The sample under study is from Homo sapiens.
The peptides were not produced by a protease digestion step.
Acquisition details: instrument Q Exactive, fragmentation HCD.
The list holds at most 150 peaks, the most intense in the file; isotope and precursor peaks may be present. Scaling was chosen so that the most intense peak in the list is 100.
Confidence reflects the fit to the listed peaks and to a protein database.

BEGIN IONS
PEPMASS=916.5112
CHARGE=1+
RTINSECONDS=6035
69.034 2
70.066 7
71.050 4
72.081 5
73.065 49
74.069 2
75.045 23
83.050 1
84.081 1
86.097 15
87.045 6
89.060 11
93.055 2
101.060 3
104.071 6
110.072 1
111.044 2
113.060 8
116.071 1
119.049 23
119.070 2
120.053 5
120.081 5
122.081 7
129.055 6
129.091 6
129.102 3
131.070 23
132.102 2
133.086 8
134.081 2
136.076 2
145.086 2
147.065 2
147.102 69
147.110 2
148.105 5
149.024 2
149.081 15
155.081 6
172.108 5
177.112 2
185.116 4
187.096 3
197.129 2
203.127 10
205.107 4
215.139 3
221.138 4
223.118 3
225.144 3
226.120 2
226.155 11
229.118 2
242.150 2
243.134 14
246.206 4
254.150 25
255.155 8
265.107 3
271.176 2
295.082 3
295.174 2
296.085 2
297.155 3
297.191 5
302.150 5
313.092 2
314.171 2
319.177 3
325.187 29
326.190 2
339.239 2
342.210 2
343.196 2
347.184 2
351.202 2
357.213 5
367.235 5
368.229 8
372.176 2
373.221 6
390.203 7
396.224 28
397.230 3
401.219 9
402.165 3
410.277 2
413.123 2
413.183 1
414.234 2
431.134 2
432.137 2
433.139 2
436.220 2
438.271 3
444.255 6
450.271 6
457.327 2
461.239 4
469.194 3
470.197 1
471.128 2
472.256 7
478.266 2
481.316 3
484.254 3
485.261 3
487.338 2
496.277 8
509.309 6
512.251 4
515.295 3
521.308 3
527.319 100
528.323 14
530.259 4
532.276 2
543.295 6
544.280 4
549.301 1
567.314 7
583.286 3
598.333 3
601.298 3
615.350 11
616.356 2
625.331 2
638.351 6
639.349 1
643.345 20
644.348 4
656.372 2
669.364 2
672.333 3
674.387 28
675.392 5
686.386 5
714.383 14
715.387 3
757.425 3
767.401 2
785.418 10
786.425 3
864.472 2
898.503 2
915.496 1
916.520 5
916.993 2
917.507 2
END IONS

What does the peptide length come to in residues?
Its length is 9 residues.

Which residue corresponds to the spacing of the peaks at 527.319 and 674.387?
The gap is 147.068, which matches phenylalanine (F), residue mass 147.068.

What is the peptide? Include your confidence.
LEFPGVAAL (0.99)

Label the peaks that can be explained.
70.066 immonium P, 72.081 immonium V, 86.097 immonium L/I, 120.081 immonium F, 132.102 y1, 215.139 a2, 242.150 internal VAA, 243.134 b2, 254.150 internal PGV, 255.155 internal PGV+i, 302.150 internal FPG, 325.187 internal PGVA, 326.190 internal PGVA+i, 390.203 b3, 396.224 internal PGVAA, 397.230 internal PGVAA+i, 401.219 internal FPGV, 527.319 y6, 528.323 y6+i, 544.280 b5, 615.350 a6, 616.356 a6+i, 625.331 b6-H2O, 643.345 b6, 644.348 b6+i, 674.387 y7, 675.392 y7+i, 686.386 a7, 714.383 b7, 715.387 b7+i, 757.425 a8, 767.401 b8-H2O, 785.418 b8, 786.425 b8+i, 898.503 precursor-H2O, 916.520 precursor

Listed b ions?
b2, b3, b5, b6, b7 and b8.

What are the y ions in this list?
y1, y6 and y7.